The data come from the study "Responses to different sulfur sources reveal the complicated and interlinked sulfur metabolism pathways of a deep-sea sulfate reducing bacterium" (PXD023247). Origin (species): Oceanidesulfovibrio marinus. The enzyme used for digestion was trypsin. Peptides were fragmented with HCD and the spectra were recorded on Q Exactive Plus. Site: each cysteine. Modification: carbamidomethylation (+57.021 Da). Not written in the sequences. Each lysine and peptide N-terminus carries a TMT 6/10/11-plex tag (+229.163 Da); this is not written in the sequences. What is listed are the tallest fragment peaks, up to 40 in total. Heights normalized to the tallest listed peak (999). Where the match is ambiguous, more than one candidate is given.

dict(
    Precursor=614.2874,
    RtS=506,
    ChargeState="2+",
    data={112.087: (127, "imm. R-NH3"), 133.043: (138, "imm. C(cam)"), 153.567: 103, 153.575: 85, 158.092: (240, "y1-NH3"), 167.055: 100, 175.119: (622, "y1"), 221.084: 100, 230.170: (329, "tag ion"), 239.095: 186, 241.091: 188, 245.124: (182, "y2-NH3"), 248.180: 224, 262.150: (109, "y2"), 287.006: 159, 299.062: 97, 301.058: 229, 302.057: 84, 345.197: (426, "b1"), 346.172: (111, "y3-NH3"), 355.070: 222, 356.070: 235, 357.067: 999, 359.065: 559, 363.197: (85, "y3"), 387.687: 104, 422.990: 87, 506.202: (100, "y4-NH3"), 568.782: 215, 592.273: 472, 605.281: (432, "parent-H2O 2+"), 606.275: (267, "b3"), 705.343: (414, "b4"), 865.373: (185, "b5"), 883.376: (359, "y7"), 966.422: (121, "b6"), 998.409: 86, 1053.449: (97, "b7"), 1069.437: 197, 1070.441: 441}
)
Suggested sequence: DCTVCTSR
How sure: secure, 99%
Modifications: only the fixed ones | Theoretical neutral mass: 1226.5586 Da | Matched intensity: 46% | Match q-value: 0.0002 | Observed mass: 1226.560 Da | Residues the ladder does not order: C2-T3